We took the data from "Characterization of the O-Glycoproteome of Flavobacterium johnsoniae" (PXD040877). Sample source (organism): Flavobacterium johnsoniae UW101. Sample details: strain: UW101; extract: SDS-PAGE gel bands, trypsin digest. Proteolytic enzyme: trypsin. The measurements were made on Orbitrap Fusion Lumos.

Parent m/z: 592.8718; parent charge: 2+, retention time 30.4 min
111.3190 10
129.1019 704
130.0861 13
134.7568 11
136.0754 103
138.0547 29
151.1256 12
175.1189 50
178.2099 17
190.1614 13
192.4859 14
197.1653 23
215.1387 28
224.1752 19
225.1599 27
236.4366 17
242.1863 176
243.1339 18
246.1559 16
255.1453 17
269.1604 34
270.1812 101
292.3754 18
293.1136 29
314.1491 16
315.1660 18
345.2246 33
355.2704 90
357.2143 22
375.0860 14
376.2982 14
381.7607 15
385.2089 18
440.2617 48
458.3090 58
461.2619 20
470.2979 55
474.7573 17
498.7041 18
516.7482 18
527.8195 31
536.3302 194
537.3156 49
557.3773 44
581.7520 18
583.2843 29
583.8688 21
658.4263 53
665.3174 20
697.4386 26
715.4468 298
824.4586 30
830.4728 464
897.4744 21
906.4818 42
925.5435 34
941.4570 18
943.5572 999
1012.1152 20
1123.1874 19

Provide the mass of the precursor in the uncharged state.
1183.729 Da [(m/z − 1.00728) × 2].

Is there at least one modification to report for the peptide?
Yes. On the peptide: deamidation on N4.

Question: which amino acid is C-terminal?
Arginine [R].

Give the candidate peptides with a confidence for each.
LKLN[Deamidated]GTVIVAR
Probability correct: 99%

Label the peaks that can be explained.
175.1189 (y1), 224.1752 (b2-18), 225.1599 (b2-17), 242.1863 (b2), 246.1559 (y2), 345.2246 (y3), 355.2704 (b3), 357.2143 (KLN[Deamidated] internal), 458.3090 (y4), 470.2979 (b4), 527.8195 (y10-17^2+), 536.3302 (y10^2+), 557.3773 (y5), 583.8688 (precursor-18^2+), 658.4263 (y6), 697.4386 (y7-18), 715.4468 (y7), 830.4728 (y8), 925.5435 (y9-18), 943.5572 (y9)

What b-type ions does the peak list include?
b2, b3 and b4.

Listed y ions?
y1, y2, y3, y4, y5, y6, y7, y8, y9 and y10.